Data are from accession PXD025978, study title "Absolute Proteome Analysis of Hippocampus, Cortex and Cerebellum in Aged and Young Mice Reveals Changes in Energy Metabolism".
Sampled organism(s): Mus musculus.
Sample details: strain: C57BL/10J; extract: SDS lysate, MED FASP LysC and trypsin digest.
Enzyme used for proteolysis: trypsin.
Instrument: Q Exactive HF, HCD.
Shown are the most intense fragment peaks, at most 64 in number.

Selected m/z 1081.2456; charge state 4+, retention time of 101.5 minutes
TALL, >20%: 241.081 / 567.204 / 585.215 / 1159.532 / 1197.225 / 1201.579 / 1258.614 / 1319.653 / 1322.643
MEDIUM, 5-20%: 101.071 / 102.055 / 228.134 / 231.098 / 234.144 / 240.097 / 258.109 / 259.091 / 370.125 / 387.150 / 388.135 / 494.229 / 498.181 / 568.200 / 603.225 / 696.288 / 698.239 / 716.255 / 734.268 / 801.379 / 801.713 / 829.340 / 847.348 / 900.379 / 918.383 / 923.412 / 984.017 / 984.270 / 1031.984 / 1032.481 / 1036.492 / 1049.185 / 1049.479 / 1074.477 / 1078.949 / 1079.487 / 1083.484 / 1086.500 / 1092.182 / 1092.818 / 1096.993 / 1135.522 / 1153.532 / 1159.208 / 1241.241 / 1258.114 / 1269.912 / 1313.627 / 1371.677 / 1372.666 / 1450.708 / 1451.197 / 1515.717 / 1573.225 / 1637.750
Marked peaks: 101.071 immonium Q; 102.055 a1; 228.134 int. VQ; 231.098 a2; 234.144 y2; 240.097 int. EQ-18; 241.081 b2-18; 258.109 int. EQ; 259.091 b2; 370.125 b3-18; 387.150 int. EEQ; 388.135 b3; 494.229 y4; 498.181 b4-18; 585.215 b5-18; 603.225 b5; 696.288 y6; 716.255 b6-18; 734.268 b6; 801.379 y21(3+); 801.713 y21(3+) 13C; 829.340 b7-18; 847.348 b7; 900.379 b8-18; 918.383 b8; 923.412 y8; 1031.984 y18(2+); 1032.481 y18(2+) 13C; 1036.492 y9; 1135.522 y30(3+); 1159.208 y31(3+); 1201.579 y21(2+); 1258.114 y22(2+); 1258.614 y22(2+) 13C; 1313.627 y23-17(2+); 1319.653 y12; 1371.677 y24(2+); 1450.708 y26(2+); 1451.197 y26(2+) 13C
Sequence: EEEQSMLAMEDEGTVQLPLEGHYRDDPSVINISDEMSK, probability 0.90
Backbone bonds with an ion: 17 of 37 | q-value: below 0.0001 | Species: Mus musculus